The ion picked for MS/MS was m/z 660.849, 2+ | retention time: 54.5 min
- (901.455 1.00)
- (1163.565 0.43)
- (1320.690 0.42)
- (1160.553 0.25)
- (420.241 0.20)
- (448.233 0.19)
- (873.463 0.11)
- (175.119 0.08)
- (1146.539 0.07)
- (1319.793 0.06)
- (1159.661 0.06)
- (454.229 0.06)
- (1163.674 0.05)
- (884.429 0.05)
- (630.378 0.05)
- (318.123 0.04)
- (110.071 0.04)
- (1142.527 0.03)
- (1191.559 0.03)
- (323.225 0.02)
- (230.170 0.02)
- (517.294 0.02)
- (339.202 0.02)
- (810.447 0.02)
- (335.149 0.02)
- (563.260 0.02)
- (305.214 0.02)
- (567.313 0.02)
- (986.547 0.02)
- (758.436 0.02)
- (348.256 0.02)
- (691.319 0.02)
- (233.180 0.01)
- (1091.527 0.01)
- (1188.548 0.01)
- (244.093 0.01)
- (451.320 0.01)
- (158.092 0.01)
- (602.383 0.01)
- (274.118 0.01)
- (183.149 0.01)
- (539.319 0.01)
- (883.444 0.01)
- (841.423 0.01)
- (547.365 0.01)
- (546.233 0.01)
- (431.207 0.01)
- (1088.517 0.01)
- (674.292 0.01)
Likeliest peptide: [TMTpro]-DPLQDIC[Carbamidomethyl]R (high, 99%)
Calculated monoisotopic mass: 1319.6828 Da; Bonds covered: 7 of 7; From protein: RCG40012, isoform CRA_a (Pgm2l1, A6I6M0); Neutral mass: 1319.683 Da; Order not fixed by the main ion series: none
Peaks accounted for: 901.455: y7 | 1320.690: p | 420.241: b1 | 448.233: y3 | 873.463: b5 | 175.119: y1 | 454.229: PLQD internal | 884.429: y7-NH3 | 630.378: b3 | 318.123: y2-NH3 | 517.294: b2 | 339.202: PLQ internal | 335.149: y2 | 563.260: y4 | 305.214: tag ion | 567.313: PLQDI internal | 986.547: b6 | 758.436: b4 | 691.319: y5 | 244.093: QD internal | 158.092: y1-NH3 | 602.383: a3 | 883.444: y7-H2O | 546.233: y4-NH3 | 431.207: y3-NH3 | 674.292: y5-NH3

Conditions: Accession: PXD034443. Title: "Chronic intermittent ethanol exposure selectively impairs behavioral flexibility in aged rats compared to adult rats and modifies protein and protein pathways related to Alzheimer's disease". The sample under study is from Rattus norvegicus. Sample details: material: hippocampus; time: aged (70 weeks old at start); tmt mix: ethanol gavage and water gavage rats; fraction: 16. Peptides were generated by digestion with trypsin. The data come from Q Exactive HF.